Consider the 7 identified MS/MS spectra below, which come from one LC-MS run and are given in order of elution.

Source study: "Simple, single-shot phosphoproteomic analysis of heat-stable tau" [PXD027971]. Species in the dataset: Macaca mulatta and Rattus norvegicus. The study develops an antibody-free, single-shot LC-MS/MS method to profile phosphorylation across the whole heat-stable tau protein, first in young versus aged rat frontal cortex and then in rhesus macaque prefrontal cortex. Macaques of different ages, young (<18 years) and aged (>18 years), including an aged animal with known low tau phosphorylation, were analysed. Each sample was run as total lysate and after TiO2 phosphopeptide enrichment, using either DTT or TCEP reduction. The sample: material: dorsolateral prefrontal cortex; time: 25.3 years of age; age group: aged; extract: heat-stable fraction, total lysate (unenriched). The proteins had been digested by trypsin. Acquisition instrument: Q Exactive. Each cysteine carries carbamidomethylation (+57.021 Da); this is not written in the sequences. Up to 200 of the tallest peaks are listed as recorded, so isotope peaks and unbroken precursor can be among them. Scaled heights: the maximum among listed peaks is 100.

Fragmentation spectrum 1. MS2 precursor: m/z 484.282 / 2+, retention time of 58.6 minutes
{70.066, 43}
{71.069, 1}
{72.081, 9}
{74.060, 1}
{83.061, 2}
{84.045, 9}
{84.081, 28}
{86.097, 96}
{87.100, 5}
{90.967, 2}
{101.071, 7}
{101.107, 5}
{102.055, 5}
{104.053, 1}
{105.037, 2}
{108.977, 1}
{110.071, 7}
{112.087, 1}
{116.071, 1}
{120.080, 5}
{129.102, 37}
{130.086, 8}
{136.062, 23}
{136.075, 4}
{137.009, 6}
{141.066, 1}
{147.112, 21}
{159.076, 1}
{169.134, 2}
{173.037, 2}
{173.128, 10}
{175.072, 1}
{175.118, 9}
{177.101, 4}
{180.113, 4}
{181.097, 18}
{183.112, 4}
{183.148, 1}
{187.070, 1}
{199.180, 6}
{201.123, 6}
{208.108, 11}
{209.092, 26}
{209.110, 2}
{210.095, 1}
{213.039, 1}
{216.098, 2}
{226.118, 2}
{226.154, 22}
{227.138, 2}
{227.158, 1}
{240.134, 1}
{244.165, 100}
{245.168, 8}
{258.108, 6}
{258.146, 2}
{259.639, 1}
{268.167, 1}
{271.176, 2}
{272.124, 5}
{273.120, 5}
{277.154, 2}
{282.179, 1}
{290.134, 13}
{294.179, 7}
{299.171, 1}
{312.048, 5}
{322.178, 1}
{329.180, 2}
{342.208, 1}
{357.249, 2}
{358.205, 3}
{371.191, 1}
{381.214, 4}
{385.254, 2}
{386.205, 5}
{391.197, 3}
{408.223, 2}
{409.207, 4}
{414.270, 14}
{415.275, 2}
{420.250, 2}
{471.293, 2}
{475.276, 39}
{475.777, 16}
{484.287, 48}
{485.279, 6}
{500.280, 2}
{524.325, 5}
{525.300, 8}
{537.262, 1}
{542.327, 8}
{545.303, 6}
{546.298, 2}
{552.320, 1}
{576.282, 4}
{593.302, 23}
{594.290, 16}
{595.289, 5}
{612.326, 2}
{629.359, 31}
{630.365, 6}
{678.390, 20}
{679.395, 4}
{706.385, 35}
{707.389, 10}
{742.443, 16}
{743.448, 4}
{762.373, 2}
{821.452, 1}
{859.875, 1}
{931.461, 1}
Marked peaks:
mz,ion
244.165,y2
86.097,imm. L/I
70.066,imm. P
475.276,parent-18^2+
129.102,y1-18
706.385,b7-18
629.359,y6
84.081,imm. K-17
209.092,b2-17
593.302,b6-18
226.154,y2-18
147.112,y1
742.443,y7
475.777,parent-18^2+ isotope
594.290,b6-17
414.270,y4
208.108,b2-18
173.128,internal LS-28
707.389,b7-18 isotope
84.045,imm. Q-17
245.168,y2 isotope
542.327,y5
130.086,y1-17
525.300,y5-17
101.071,a1
201.123,internal LS
630.365,y6 isotope
101.107,imm. K
87.100,imm. L/I isotope
595.289,b6-17 isotope
273.120,internal SQG
386.205,internal LSQG
743.448,y7 isotope
409.207,b4-17
183.112,internal LS-18
357.249,y3
415.275,y4 isotope
226.118,b2
216.098,internal SQ
420.250,y8^2+
408.223,b4-18
209.110,b2-18 isotope
227.138,y2-17
329.180,internal LSQ
210.095,b2-17 isotope
322.178,b3-17
299.171,internal QGL
227.158,y2-18 isotope
821.452,b8
537.262,b5-17
268.167,internal GLP
71.069,imm. P isotope
Sequence: QPLSQGLPK
Probability: 0.99
Modified residues: none
Backbone bonds with an ion: 8 of 8

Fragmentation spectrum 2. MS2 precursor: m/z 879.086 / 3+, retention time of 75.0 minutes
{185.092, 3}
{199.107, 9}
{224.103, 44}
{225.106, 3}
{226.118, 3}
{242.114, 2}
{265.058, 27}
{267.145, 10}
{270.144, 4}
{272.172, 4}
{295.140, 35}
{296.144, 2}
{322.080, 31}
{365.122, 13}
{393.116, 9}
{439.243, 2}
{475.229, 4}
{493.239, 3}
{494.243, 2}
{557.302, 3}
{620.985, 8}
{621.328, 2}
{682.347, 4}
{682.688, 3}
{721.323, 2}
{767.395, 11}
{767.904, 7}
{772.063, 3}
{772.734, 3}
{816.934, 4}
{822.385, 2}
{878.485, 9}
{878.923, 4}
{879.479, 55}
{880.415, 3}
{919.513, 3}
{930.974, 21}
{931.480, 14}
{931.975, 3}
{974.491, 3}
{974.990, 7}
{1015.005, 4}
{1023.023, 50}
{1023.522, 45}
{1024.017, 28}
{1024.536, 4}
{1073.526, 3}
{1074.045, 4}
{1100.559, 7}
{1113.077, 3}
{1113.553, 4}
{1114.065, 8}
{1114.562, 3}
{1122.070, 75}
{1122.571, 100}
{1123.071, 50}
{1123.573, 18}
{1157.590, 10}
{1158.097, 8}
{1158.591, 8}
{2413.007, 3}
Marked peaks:
mz,ion
1122.571,y21^2+ isotope
1122.070,y21^2+
1023.023,y19^2+
1123.071,y21^2+ 2nd isotope
1023.522,y19^2+ isotope
224.103,b3-98
295.140,b4-98
322.080,b3
1024.017,y19^2+ 2nd isotope
265.058,b2
930.974,y17^2+
1123.573,y21^2+ 3rd isotope
931.480,y17^2+ isotope
365.122,a4
767.395,y14^2+
1157.590,y22^2+
393.116,b4
199.107,internal PT
1158.591,y22^2+ 2nd isotope
1158.097,y22^2+ isotope
1113.553,y21-17^2+
272.172,y2
816.934,y15^2+
270.144,internal APT
226.118,internal PGA
931.975,y17^2+ 2nd isotope
557.302,y5
185.092,internal PS
493.239,b6-98
974.491,y18^2+
225.106,b3-98 isotope
772.063,y22^3+
1113.077,y21-18^2+
296.144,b4-98 isotope
Sequence: S(ph)PGAPTPSPMVAQGTQTPHRPSTPR
Probability: 0.90
Modified residues: phosphorylation on S1
Backbone bonds with an ion: 10 of 24

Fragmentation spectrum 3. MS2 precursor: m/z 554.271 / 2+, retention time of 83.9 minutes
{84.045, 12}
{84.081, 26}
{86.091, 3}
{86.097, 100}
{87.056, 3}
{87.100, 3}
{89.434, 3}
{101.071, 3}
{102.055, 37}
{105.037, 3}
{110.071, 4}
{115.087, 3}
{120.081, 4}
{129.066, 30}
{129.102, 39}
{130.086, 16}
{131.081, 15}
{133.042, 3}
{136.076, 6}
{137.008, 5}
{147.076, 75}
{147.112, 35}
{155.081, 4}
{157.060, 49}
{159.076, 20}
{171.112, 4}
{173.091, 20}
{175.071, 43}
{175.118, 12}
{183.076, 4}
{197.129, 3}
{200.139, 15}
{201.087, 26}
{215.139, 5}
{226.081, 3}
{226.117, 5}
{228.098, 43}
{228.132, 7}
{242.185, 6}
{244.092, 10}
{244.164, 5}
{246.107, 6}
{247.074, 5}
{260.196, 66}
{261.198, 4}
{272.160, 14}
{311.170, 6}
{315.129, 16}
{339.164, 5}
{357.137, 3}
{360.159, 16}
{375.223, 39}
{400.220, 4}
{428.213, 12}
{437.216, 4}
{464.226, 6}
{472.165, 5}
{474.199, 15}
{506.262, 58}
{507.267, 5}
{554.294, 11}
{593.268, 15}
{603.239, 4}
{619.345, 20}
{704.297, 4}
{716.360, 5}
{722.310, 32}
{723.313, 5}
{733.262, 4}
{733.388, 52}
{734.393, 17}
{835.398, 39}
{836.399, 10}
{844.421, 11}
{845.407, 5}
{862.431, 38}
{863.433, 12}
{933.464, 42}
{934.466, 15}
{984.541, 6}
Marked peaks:
mz,ion
86.097,imm. L/I
147.076,a2
260.196,y2
506.262,y4
733.388,y6
157.060,b2-18
175.071,b2
228.098,b3-18
933.464,y8
375.223,y3
129.102,y1-18
862.431,y7
102.055,imm. E
147.112,y1
84.081,imm. K-17
201.087,internal AE
619.345,y5
173.091,internal AE-28
159.076,internal SA
734.393,y6 isotope
315.129,internal AEN
360.159,internal IMD
130.086,y1-17
934.466,y8 isotope
131.081,internal SA-28
200.139,internal NI-28
474.199,internal NIMD
428.213,internal AENI
84.045,imm. E-18
863.433,y7 isotope
844.421,y7-18
244.092,internal EN
228.132,internal NI
242.185,y2-18
246.107,b3
716.360,y6-17
472.165,b5-17
845.407,y7-17
507.267,y4 isotope
247.074,internal MD
183.076,internal AE-18
261.198,y2 isotope
87.100,imm. L/I isotope
357.137,b4-18
87.056,imm. N
226.081,internal EN-18
Sequence: SSAENIMDLK
Probability: 0.99
Modified residues: none
Backbone bonds with an ion: 8 of 9

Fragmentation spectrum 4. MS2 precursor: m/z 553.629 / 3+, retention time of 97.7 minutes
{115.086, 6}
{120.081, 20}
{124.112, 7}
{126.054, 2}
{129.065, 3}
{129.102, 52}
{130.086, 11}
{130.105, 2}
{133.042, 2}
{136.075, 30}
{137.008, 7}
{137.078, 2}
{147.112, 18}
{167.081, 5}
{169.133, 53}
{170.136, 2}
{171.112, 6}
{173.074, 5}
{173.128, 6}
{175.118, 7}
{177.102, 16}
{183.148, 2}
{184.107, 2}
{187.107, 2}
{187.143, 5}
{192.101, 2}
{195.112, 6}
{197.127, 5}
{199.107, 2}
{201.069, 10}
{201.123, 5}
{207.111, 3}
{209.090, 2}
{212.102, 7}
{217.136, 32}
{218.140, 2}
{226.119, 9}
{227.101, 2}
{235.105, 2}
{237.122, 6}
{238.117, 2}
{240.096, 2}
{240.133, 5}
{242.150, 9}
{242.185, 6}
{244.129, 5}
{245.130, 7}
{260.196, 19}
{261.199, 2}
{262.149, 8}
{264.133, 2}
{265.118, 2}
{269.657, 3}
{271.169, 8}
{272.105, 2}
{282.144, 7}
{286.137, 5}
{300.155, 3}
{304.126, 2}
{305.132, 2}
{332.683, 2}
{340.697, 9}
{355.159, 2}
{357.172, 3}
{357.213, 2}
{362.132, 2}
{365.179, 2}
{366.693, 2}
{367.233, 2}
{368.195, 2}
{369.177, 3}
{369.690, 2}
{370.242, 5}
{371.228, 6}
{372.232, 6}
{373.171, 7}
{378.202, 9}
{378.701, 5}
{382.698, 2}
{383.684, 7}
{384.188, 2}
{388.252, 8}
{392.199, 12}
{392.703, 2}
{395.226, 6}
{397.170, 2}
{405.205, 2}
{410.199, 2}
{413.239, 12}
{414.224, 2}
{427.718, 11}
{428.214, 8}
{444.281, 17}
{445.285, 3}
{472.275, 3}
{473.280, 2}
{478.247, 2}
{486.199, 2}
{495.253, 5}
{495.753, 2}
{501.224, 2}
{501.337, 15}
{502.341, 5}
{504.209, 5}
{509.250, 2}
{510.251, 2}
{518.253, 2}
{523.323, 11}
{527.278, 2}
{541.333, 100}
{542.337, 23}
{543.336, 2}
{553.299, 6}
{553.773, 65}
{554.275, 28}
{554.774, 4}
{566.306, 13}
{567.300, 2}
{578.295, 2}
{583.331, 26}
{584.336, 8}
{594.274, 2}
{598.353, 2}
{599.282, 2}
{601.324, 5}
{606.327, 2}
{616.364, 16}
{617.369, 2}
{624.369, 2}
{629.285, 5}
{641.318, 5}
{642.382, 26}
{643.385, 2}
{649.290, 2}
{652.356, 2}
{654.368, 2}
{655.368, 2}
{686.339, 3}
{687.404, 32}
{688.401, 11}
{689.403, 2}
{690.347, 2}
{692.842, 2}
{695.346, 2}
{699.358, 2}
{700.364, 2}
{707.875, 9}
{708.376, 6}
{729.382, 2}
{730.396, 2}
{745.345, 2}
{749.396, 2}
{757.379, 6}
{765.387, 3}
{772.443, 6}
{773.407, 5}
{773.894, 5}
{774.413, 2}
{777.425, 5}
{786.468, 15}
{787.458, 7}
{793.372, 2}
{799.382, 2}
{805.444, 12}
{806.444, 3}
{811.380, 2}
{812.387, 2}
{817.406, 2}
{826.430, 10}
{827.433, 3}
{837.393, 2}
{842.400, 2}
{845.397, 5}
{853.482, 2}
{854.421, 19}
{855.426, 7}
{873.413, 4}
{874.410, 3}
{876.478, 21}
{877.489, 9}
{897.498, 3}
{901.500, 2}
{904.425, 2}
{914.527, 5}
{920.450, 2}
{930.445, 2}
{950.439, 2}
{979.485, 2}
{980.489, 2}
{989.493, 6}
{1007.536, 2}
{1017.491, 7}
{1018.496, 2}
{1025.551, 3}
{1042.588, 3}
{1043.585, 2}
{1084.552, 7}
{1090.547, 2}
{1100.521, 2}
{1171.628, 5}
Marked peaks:
mz,ion
129.102,y1-18
217.136,a2
687.404,y6
260.196,y2
147.112,y1
616.364,y5
501.337,y4
786.468,y7
688.401,y6 isotope
130.086,y1-17
707.875,y12^2+
428.214,internal ADLQ
388.252,y3
373.171,internal DKE
245.130,b2
708.376,y12^2+ isotope
371.228,y3-17
242.185,y2-18
286.137,internal VAD
504.209,internal MDKE
370.242,y3-18
773.407,y13^2+
1171.628,y10
914.527,y8
502.341,y4 isotope
873.413,b7
1042.588,y9
1025.551,y9-17
874.410,b7 isotope
897.498,y8-17
300.155,internal ADL
355.159,internal DKE-18
218.140,a2 isotope
699.358,y12-17^2+
617.369,y5 isotope
130.105,y1-18 isotope
261.199,y2 isotope
745.345,b6
598.353,y5-18
599.282,b5-18
689.403,y6 2nd isotope
1043.585,y9 isotope
Sequence: LMDKEQQVADLQLK
Probability: 0.99
Modified residues: none
Backbone bonds with an ion: 12 of 13

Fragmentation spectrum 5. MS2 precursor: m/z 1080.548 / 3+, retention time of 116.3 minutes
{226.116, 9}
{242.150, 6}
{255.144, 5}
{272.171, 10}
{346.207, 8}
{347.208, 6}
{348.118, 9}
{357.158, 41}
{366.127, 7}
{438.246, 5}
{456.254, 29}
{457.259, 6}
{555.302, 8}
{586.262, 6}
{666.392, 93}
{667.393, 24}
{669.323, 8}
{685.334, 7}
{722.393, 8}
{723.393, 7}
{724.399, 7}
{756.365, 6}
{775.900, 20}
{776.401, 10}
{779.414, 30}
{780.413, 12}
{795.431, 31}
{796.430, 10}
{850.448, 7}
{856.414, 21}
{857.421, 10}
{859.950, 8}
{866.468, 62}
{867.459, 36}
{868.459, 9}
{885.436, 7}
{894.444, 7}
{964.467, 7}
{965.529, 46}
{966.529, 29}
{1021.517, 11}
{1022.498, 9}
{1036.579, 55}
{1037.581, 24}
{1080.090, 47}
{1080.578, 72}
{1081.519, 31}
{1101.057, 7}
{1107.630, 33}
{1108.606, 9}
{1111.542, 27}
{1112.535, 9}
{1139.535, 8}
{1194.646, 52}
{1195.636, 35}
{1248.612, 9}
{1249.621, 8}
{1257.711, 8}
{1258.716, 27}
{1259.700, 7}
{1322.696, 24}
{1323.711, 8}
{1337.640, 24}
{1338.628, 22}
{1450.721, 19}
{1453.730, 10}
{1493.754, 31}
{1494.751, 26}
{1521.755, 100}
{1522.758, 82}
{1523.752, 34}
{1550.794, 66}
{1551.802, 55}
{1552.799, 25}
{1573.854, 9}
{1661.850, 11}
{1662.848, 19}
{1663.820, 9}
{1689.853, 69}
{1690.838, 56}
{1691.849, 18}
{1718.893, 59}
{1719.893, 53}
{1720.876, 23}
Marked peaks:
mz,ion
1521.755,b15
666.392,y6
1522.758,b15 isotope
1689.853,b17
1550.794,y15
866.468,y8
1718.893,y17
1036.579,y10
1551.802,y15 isotope
1719.893,y17 isotope
1194.646,y12
965.529,y9
357.158,internal PMQ
1523.752,b15 2nd isotope
1107.630,y11
1493.754,a15
795.431,y7
966.529,y9 isotope
456.254,y4
1111.542,b11
1494.751,a15 isotope
1552.799,y15 2nd isotope
667.393,y6 isotope
1322.696,y13
1337.640,b13
1037.581,y10 isotope
856.414,b8
775.900,y15^2+
1662.848,a17 isotope
1450.721,b14
1661.850,a17
272.171,y2
776.401,y15^2+ isotope
857.421,b8 isotope
796.430,y7 isotope
1453.730,y14
669.323,b13^2+
859.950,y17^2+
885.436,b18-17^2+
242.150,b3
586.262,internal PMQSAA
457.259,y4 isotope
438.246,y4-18
255.144,y2-17
Sequence: LAGAEEERPGTPELAPAPMQSAAVAEPLPSPR
Probability: 0.99
Modified residues: none
Backbone bonds with an ion: 18 of 31

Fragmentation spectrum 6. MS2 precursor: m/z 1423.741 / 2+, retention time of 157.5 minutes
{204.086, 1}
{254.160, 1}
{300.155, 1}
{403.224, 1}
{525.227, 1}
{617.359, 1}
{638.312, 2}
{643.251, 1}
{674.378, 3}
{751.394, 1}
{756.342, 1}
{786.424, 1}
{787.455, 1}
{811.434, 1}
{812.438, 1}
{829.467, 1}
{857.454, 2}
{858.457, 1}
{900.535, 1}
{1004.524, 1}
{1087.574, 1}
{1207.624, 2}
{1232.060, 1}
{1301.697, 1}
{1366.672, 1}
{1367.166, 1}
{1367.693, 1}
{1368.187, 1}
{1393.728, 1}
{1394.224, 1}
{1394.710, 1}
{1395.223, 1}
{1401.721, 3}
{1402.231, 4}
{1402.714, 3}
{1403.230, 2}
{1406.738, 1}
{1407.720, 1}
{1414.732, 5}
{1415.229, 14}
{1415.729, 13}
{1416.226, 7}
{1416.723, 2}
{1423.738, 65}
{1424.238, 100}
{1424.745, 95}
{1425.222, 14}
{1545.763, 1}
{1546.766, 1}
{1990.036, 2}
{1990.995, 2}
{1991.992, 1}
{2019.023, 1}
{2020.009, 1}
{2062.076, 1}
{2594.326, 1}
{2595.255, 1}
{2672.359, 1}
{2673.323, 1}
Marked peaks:
mz,ion
1424.238,parent^2+ isotope
1424.745,parent^2+ 2nd isotope
1423.738,parent^2+
1415.229,parent-17^2+
1415.729,parent-17^2+ isotope
1416.226,parent-17^2+ 2nd isotope
1414.732,parent-18^2+
1990.036,y18
1416.723,parent-17^2+ 3rd isotope
857.454,b8
254.160,b2
1301.697,y12
2019.023,b19
2672.359,b25
1545.763,b14
2673.323,y25-17
858.457,b8 isotope
829.467,a8
1546.766,b14 isotope
811.434,y7-17
786.424,b7
1087.574,y10
Sequence: RPLGNFTAPPTYTETLSTAPLASWVR
Probability: 0.90
Modified residues: none
Backbone bonds with an ion: 7 of 25

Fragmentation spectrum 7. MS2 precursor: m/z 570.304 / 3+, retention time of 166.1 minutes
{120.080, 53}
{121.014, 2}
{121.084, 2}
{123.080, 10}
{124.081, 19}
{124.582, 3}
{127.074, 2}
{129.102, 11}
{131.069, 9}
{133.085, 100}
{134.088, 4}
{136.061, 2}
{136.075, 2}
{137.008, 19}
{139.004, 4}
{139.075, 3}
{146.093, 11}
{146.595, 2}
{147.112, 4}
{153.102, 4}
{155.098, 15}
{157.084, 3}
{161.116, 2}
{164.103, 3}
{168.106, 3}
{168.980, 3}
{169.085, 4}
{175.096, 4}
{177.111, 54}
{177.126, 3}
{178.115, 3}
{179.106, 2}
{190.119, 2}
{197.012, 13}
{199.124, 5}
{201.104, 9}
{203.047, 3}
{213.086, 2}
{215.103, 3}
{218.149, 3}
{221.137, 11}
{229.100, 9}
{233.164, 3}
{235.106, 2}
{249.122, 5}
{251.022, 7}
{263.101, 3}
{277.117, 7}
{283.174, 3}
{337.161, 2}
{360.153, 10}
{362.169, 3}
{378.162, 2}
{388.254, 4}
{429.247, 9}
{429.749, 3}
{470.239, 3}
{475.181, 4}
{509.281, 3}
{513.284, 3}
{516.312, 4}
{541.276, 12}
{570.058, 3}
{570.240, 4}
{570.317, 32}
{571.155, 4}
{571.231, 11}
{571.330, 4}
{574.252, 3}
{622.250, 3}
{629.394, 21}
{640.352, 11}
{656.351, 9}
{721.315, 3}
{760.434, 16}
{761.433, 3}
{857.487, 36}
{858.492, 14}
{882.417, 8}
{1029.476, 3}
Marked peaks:
mz,ion
120.080,imm. F
857.487,y8
629.394,y6
760.434,y7
858.492,y8 isotope
541.276,internal PMLQA
129.102,y1-18
360.153,internal FET-18
429.247,y8^2+
516.312,y5
147.112,y1
388.254,y4
574.252,b5-18
470.239,internal PMLQ
761.433,y7 isotope
721.315,b6-18
362.169,b3
218.149,y2
429.749,y8^2+ isotope
215.103,b2
378.162,internal FET
121.084,imm. F isotope
Sequence: VDFETFLPMLQAVAK
Probability: 0.99
Modified residues: none
Backbone bonds with an ion: 9 of 14